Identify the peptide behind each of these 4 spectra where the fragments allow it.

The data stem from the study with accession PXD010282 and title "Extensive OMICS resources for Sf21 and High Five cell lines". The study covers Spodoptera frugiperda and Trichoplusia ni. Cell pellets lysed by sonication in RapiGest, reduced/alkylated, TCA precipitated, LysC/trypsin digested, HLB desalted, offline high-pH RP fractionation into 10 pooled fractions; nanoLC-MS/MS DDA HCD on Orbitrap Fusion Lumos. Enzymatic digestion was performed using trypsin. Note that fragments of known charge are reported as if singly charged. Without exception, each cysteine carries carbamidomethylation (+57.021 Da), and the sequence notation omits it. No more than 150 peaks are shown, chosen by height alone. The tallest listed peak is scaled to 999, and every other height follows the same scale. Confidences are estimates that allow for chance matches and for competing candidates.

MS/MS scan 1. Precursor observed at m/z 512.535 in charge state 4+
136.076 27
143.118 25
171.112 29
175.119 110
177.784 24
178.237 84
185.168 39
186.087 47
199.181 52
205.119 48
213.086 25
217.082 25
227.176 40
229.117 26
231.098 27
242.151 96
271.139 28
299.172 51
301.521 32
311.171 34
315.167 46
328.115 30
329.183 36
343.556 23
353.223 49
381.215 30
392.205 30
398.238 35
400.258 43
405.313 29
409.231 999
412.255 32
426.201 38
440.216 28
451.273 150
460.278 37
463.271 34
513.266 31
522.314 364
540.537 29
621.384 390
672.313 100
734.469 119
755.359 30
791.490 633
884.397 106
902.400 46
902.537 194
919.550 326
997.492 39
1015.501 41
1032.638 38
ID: IGGTVEDTELIQGLVIPHR
Confidence: 99%
Modifications: none; Molecular formula: C90H151N25O29; Bonds covered: 10 of 18; Species: Trichoplusia ni; Residues the ladder does not order: I1-G2, G3-T4, V5-L10, P17-H18
What each peak is:
m/z 143.12: a2
m/z 171.11: b2
m/z 175.12: y1
m/z 186.09: internal-QG
m/z 199.18: internal-LI-CO
m/z 205.12: y3²⁺
m/z 213.09: internal-TE-H2O
m/z 217.08: internal-DT
m/z 227.18: internal-LI
m/z 229.12: internal-VE
m/z 231.10: internal-TE
m/z 242.15: internal-IQ
m/z 299.17: internal-IQG
m/z 311.17: b4-H2O
m/z 315.17: internal-GGTV
m/z 329.18: b4
m/z 392.21: y3-NH3
m/z 398.24: internal-QGLV
m/z 409.23: y3
m/z 412.26: internal-LIQG
m/z 460.28: y8²⁺
m/z 522.31: y4
m/z 621.38: y5
m/z 734.47: y6
m/z 755.36: b8-H2O
m/z 791.49: y7
m/z 884.40: b9-H2O
m/z 919.55: y8
m/z 997.49: b10-H2O
m/z 1015.50: b10
m/z 1032.64: y9

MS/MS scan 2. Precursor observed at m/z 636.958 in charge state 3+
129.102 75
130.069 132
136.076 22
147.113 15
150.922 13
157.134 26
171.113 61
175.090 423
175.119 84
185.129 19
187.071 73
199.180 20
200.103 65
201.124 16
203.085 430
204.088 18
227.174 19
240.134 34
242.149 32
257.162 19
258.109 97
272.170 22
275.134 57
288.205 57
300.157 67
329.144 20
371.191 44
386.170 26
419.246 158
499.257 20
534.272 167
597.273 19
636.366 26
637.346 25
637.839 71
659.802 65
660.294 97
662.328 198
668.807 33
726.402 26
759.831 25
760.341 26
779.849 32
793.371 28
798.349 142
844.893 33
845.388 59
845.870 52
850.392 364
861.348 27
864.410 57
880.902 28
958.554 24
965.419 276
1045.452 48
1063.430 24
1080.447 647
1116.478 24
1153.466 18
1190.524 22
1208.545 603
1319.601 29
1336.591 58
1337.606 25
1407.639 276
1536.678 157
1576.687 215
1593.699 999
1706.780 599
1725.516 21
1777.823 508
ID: MALGEAQKDDGMQDMLR
Confidence: 99%
Modifications: none; Molecular formula: C76H129N23O28S3; Bonds covered: 16 of 16; Species: Trichoplusia ni; Residues the ladder does not order: none
What each peak is:
m/z 157.13: internal-AL-CO
m/z 171.11: internal-LG
m/z 175.09: a2
m/z 175.12: y1
m/z 185.13: internal-AL
m/z 187.07: internal-GE
m/z 200.10: internal-AQ
m/z 203.09: b2
m/z 204.09: b2+i
m/z 242.15: internal-ALG
m/z 257.16: internal-QK
m/z 258.11: internal-GEA
m/z 288.21: y2
m/z 300.16: internal-LGE
m/z 329.14: internal-EAQ
m/z 371.19: internal-ALGE
m/z 386.17: internal-GEAQ
m/z 419.25: y3
m/z 534.27: y4
m/z 659.80: y11-H2O²⁺
m/z 660.29: y11-NH3²⁺
m/z 662.33: y5
m/z 668.81: y11²⁺
m/z 759.83: y13-H2O²⁺
m/z 793.37: y6
m/z 844.89: y15-H2O²⁺
m/z 845.39: y15-NH3²⁺
m/z 850.39: y7
m/z 880.90: y16-NH3²⁺
m/z 965.42: y8
m/z 1080.45: y9
m/z 1190.52: y10-H2O
m/z 1208.55: y10
m/z 1336.59: y11
m/z 1337.61: y11+i
m/z 1407.64: y12
m/z 1536.68: y13
m/z 1576.69: y14-NH3
m/z 1593.70: y14
m/z 1706.78: y15
m/z 1777.82: y16

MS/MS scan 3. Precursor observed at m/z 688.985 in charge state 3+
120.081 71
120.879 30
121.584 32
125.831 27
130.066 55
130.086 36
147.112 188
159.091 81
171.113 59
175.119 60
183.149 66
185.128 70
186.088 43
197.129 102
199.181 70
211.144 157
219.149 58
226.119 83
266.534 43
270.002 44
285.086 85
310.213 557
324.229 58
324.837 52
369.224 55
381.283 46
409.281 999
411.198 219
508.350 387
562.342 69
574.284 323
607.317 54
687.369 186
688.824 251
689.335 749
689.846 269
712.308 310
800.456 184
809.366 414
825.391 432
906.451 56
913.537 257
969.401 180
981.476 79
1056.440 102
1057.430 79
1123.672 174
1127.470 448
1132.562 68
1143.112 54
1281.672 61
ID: WDPQGQLLASCSDDMTLK
Confidence: 90%
Modifications: only the fixed ones; Molecular formula: C87H137N23O31S2; Bonds covered: 8 of 17; Residues the ladder does not order: W1-Q6, S12-D13, D14-L17
What each peak is:
m/z 130.09: y1-NH3
m/z 147.11: y1
m/z 159.09: W immonium
m/z 411.20: internal-PQGQ
m/z 607.32: y5
m/z 712.31: b6
m/z 809.37: y7
m/z 825.39: b7
m/z 969.40: y8
m/z 1056.44: y9
m/z 1127.47: y10

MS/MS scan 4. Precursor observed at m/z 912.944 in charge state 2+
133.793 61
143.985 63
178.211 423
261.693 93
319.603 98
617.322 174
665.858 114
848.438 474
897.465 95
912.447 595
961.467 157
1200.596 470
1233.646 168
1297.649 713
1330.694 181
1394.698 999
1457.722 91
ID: GGSTGAPPPAAPAM[Oxidation]IEQEK
Confidence: 60%
Other candidates: other, probability 40%
What each peak is:
m/z 897.47: y8-CH4SO
m/z 961.47: b12
m/z 1200.60: y11
m/z 1233.65: y12-CH4SO
m/z 1297.65: y12
m/z 1330.69: y13-CH4SO
m/z 1394.70: y13